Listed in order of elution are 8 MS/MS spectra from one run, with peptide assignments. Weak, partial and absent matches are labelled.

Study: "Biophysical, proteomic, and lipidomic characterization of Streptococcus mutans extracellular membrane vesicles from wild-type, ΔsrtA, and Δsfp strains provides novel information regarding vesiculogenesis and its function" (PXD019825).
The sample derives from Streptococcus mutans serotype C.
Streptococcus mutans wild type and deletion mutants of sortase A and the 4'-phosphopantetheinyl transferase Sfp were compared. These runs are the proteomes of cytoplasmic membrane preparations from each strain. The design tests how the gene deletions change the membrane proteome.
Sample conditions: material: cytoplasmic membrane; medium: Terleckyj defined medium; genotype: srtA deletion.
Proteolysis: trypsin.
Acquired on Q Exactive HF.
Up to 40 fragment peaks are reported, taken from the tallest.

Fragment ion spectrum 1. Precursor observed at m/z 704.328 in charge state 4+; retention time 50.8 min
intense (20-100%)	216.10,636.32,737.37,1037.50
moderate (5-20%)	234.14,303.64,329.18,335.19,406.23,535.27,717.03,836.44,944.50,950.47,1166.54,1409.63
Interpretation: SQISNDSNTSVVTANEESNVTTEATSK selected as M+1
ID confidence: 0.90
Monoisotopic mass: 2812.2846 Da
Cleavages seen: 13 of 26
Identified fragments: 216.10: b2 | 234.14: y2 | 329.18: b3 | 335.19: y3 | 406.23: y4 | 535.27: y5 | 636.32: y6 | 737.37: y7 | 836.44: y8 | 950.47: y9 | 1037.50: y10 | 1166.54: y11 | 1409.63: y13

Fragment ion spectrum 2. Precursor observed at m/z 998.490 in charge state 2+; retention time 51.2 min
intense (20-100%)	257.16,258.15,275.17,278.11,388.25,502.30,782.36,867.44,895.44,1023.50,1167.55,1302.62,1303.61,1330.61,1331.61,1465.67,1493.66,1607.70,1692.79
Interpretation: FRNYSNLQSGYYNLQK selected as M+1
ID confidence: 0.99
Monoisotopic mass: 1993.9646 Da
Cleavages seen: 8 of 15
Identified fragments: 257.16: y2-H2O | 258.15: y2-NH3 | 275.17: y2 | 278.11: internal NY | 388.25: y3 | 502.30: y4 | 782.36: b6 | 895.44: b7 | 1023.50: b8 | 1167.55: b10 | 1302.62: a11 | 1330.61: b11 | 1331.61: b11 13C | 1493.66: b12 | 1607.70: b13

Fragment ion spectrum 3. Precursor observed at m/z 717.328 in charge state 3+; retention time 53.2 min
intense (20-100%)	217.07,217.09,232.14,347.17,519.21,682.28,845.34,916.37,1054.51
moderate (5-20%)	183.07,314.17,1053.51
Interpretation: EAILKNEDGTYAYYGN(deam)DGR
ID confidence: 0.90
Monoisotopic mass: 2148.9600 Da
Cleavages seen: 6 of 18
Identified fragments: 183.07: b2-H2O | 232.14: y2 | 314.17: b3 | 347.17: y3 | 519.21: y5 | 682.28: y6 | 845.34: y7 | 1053.51: b10-H2O | 1054.51: b10-NH3

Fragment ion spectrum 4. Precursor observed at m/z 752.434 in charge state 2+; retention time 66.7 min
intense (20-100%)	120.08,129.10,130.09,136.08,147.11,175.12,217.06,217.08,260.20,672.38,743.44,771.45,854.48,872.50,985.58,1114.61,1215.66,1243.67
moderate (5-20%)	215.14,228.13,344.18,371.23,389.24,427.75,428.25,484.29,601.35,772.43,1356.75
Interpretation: RYAPIAVTIEELK selected as M+1
ID confidence: 0.99
Monoisotopic mass: 1501.8504 Da
Cleavages seen: 8 of 12
Identified fragments: 129.10: y1-H2O | 130.09: y1-NH3 | 136.08: Y immonium | 147.11: y1 | 215.14: internal TI | 260.20: y2 | 344.18: internal TIE | 371.23: y3-H2O | 389.24: y3 | 427.75: b8-H2O++ | 428.25: b8-NH3++ | 484.29: b9-H2O++ | 601.35: b5 | 672.38: b6 | 771.45: b7 | 854.48: b8-H2O | 872.50: b8 | 985.58: b9 | 1114.61: b10 | 1243.67: b11 | 1356.75: b12

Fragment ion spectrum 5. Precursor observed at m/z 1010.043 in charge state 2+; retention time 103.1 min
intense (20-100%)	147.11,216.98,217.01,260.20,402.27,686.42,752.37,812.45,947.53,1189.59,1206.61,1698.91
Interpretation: KGSSPELIQMFNNGLAALK selected as M+1
ID confidence: 0.90
Monoisotopic mass: 2017.0666 Da
Cleavages seen: 7 of 18
Identified fragments: 147.11: y1 | 260.20: y2 | 402.27: y4 | 686.42: y7 | 752.37: b14++ | 812.45: b8 | 947.53: y9 | 1189.59: y11-NH3 | 1206.61: y11

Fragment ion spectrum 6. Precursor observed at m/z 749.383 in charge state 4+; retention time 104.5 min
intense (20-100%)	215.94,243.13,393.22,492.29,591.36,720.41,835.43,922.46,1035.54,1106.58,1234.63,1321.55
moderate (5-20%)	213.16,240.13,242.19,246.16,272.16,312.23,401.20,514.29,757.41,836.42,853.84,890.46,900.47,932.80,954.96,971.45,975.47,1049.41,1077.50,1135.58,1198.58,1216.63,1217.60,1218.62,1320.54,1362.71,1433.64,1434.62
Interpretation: VVTGLELKDMSDDDLKQALSDEVVFAR selected as M+1
ID confidence: 0.85
Runners-up: none of these [0.15]
Monoisotopic mass: 2992.5063 Da
Cleavages seen: 11 of 26
Identified fragments: 242.19: internal LK | 243.13: internal LE | 246.16: y2 | 272.16: internal TGL | 393.22: y3 | 401.20: internal TGLE | 492.29: y4 | 591.36: y5 | 720.41: y6 | 835.43: y7 | 922.46: y8 | 1035.54: y9 | 1077.50: y19++ | 1106.58: y10 | 1216.63: y11-H2O | 1234.63: y11

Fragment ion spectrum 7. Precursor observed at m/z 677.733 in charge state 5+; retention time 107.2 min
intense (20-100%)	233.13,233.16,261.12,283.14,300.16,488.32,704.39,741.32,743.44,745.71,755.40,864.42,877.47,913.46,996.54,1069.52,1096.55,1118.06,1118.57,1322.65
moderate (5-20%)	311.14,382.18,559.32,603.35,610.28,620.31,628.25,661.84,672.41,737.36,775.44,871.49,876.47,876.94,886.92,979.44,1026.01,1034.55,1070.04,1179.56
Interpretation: FYALDMFPYPSGAGLHVGHPEGYTATDILSR selected as M+2
ID confidence: 0.99
Monoisotopic mass: 3381.6128 Da
Cleavages seen: 15 of 30
Identified fragments: 233.13: internal PY-CO | 261.12: internal PY | 283.14: a2 | 300.16: internal ALD | 311.14: b2 | 382.18: b3 | 488.32: y4 | 603.35: y5 | 610.28: b5 | 661.84: y12++ | 704.39: y6 | 741.32: b6 | 745.71: y22+++ | 775.44: y7 | 876.47: y8 | 876.94: y16++ | 1026.01: y20++ | 1069.52: y21++ | 1096.55: y10 | 1118.06: y22++ | 1118.57: y22++ 13C | 1322.65: y12

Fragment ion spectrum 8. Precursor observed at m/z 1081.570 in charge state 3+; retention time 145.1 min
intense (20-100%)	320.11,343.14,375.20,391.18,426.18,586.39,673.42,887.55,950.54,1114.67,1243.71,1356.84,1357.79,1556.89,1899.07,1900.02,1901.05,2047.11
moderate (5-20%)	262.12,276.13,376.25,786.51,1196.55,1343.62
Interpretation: MGMVFQQFNLFPNMTVLENITLSPIKTK selected as M+1
ID confidence: 0.80
Runners-up: MGMVFQQFNLFPN(deam)MTVLENITLSPIKTK [0.10]
The 1 Da shift has two readings: isotope or deamidation.
Identified fragments (top candidate): 262.12: internal FN | 276.13: internal FQ | 320.11: b3 | 343.14: internal PNM | 375.20: internal VFQ | 376.25: y3 | 586.39: y5 | 673.42: y6 | 786.51: y7 | 887.55: y8 | 1114.67: y10 | 1196.55: b10 | 1243.71: y11 | 1343.62: b11 | 1899.07: y17